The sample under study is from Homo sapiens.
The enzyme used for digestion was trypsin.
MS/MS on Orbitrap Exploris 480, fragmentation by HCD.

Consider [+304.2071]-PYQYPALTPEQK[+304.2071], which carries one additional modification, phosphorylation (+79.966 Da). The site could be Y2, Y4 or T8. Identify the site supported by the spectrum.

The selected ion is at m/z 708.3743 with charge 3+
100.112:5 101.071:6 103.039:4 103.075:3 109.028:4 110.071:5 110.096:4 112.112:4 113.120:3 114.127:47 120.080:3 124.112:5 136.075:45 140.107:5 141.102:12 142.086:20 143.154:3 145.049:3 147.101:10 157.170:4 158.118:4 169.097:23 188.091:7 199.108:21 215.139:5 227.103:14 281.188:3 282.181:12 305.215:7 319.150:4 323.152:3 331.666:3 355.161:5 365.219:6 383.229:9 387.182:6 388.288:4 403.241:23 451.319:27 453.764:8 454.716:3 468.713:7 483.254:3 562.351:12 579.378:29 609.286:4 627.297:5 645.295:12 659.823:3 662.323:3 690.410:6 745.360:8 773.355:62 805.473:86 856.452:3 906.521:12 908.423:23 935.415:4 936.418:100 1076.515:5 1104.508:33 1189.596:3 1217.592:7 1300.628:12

Judged by b(2) at 645.295 and b(3) at 773.355, the fit is to Y2 and not to Y4. Fits Y2, not T8: b(3) at 773.355, b(4) at 936.418 and b(6) at 1104.508. The modification sits at Y2, so the peptide is [+304.2071]-PY[+79.9663]QYPALTPEQK[+304.2071].

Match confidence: very strong
Interpreted peaks:
451.319	y(1) +K[+304.2071]
579.378	y(2) +Q
805.473	y(4) +PE
403.241	y(4)++
906.521	y(5) +T
453.764	y(5)++
645.295	b(2) +[+304.2071]-PY[+79.9663]
773.355	b(3) +Q
936.418	b(4) +Y
1104.508	b(6) +PA
1217.592	b(7) +L
562.351	y(2)-NH3
690.410	y(3)-H2O
1300.628	b(8)-H2O
745.360	a(3)
908.423	a(4)
1076.515	a(6)
1189.596	a(7)
141.102	internal PA-CO
169.097	internal PA
199.108	internal TP
215.139	internal LT
227.103	internal PE
282.181	internal PAL
355.161	internal PEQ
383.229	internal PALT
101.071	imm Q
136.075	imm Y
305.215	tag ion